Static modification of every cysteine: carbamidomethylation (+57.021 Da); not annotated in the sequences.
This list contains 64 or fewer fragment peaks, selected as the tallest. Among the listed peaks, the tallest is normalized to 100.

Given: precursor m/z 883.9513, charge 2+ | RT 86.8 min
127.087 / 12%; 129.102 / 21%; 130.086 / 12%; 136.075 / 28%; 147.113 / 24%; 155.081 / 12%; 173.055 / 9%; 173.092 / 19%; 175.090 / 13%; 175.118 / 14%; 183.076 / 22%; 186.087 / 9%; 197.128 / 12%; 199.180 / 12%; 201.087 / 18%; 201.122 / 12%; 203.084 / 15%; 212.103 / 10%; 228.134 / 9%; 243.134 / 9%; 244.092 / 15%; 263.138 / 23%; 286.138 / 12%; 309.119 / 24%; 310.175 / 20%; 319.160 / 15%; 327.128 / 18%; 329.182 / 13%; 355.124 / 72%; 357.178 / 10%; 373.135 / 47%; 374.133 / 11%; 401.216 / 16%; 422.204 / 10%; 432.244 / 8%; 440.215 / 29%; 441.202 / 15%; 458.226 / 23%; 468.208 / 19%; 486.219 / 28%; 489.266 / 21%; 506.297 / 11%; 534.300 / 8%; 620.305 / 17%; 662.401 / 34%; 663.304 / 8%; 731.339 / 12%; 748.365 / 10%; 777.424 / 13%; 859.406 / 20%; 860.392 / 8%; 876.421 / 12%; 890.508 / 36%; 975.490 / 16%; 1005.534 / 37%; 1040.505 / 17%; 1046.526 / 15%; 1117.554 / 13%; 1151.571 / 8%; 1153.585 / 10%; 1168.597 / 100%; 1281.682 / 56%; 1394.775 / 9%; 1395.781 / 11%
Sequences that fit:
  EAGDIIYDLDRPVYK 99%
Bonds covered: 11 of 14
Measured neutral mass: 1765.888 Da
Stretches of unproven order: E1-A2, G3-D4, P12-V13
Fragment matches:
147.113 y1
310.175 y2
506.297 y4
662.401 y5
777.424 y6
890.508 y7
1005.534 y8
1168.597 y9
1281.682 y10
1394.775 y11
201.087 b2
373.135 b4
486.219 b5
129.102 y1-18
130.086 y1-17
489.266 y4-17
1151.571 y9-17
183.076 b2-18
355.124 b4-18
468.208 b5-18
173.092 a2
458.226 a5
173.055 int(GD)
197.128 int(PV)
244.092 int(AGD)
263.138 int(VY)
286.138 int(GDI)
357.178 int(AGDI)
136.075 Imm-Y
1395.781 y11 iso1

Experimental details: Recorded for this sample: organism: human gut metagenome; material: feces. Digested with trypsin. MS instrument: Q Exactive HF.